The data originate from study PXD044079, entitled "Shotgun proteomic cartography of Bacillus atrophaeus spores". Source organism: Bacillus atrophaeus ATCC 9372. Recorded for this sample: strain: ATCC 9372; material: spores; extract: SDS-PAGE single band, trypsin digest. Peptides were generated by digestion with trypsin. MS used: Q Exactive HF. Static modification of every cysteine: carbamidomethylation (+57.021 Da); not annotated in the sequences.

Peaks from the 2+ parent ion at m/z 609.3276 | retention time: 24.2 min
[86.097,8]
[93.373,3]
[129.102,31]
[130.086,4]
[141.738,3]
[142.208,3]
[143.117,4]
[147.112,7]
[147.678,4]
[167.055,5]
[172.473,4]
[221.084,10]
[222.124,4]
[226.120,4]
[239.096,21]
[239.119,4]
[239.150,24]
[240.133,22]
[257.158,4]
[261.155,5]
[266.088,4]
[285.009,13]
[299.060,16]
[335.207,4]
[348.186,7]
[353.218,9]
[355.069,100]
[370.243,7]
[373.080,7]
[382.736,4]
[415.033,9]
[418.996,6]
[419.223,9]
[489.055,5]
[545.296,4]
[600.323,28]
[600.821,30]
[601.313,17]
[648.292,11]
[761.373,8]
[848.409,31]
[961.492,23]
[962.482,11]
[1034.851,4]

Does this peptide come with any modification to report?
No.

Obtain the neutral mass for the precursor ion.
The calculation (m/z − 1.00728) × 2 returns 1216.641 Da.

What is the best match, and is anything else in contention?
QKISLNDASNK
How sure: 99%

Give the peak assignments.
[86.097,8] [imm. L/I]
[93.373,3] [n/a]
[129.102,31] [y(1)-H2O]
[130.086,4] [y(1)-NH3]
[141.738,3] [n/a]
[142.208,3] [n/a]
[143.117,4] [n/a]
[147.112,7] [y(1)]
[147.678,4] [n/a]
[167.055,5] [n/a]
[172.473,4] [n/a]
[221.084,10] [n/a]
[222.124,4] [n/a]
[226.120,4] [n/a]
[239.096,21] [n/a]
[239.119,4] [n/a]
[239.150,24] [b(2)-H2O]
[240.133,22] [b(2)-NH3]
[257.158,4] [b(2)]
[261.155,5] [y(2)]
[266.088,4] [n/a]
[285.009,13] [n/a]
[299.060,16] [n/a]
[335.207,4] [n/a]
[348.186,7] [y(3)]
[353.218,9] [b(3)-NH3]
[355.069,100] [n/a]
[370.243,7] [b(3)]
[373.080,7] [n/a]
[382.736,4] [n/a]
[415.033,9] [n/a]
[418.996,6] [n/a]
[419.223,9] [y(4)]
[489.055,5] [n/a]
[545.296,4] [y(10)++]
[600.323,28] [precursor-H2O++]
[600.821,30] [precursor-H2O++ M+1]
[601.313,17] [n/a]
[648.292,11] [y(6)]
[761.373,8] [y(7)]
[848.409,31] [y(8)]
[961.492,23] [y(9)]
[962.482,11] [n/a]
[1034.851,4] [n/a]

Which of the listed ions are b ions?
b2 and b3.

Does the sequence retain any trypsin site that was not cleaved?
Uncut after K2; total 1.

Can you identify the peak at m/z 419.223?
It is y(4) at m/z 419.223: the last 4 residues (ASNK), charge 1+.

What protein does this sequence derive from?
Spore membrane component (BATR1942_09340, A0ABM5LYI6), residues 289 to 299.